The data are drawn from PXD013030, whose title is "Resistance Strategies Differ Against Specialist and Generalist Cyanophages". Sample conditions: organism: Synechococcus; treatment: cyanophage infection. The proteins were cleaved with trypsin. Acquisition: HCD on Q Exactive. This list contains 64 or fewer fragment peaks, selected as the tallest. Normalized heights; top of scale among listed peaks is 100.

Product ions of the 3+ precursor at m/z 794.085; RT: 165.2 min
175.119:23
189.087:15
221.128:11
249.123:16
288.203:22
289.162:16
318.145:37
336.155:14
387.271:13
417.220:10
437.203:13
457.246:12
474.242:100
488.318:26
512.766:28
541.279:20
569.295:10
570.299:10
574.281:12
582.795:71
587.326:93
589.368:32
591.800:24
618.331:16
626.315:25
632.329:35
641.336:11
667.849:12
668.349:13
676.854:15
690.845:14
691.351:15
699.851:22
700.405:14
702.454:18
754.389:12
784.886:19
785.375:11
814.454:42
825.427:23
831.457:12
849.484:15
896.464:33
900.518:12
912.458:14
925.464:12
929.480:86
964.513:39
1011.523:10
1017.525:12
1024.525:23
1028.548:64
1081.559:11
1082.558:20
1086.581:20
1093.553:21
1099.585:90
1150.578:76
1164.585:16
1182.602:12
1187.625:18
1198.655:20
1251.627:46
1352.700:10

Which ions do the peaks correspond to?
  175.119 y1
  289.162 y2
  417.220 y3
  474.242 y4
  587.326 y5
  700.405 y6
  814.454 y7
  929.480 y8
  1028.548 y9
  1099.585 y10
  1198.655 y11
  754.389 b7
  825.427 b8
  896.464 b9
  1024.525 b10
  512.766 b10^2
  541.279 b11^2
  1182.602 b12
  591.800 b12^2
  641.336 b13^2
  1352.700 b14
  676.854 b14^2
  570.299 y5-NH3
  912.458 y8-NH3
  1011.523 y9-NH3
  1082.558 y10-NH3
  1164.585 b12-H2O
  582.795 b12-H2O^2
  632.329 b13-H2O^2
  667.849 b14-H2O^2
  668.349 b14-H2O^2 isotope

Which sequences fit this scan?
LM(ox)LAHTAAAQGTVAVDNILGQNR (very strong)
Apparently also in the isolation window: TSFTGEDM(ox)LTTVLR, 2+, precursor 793.89. Ions: b2 189.087, y2 288.203, b3 336.155, y3 387.271, b4 437.203, y4 488.318, y5 589.368, y6 702.454, y7 849.484, y8 964.513, y9 1093.553, y10 1150.578, y11 1251.627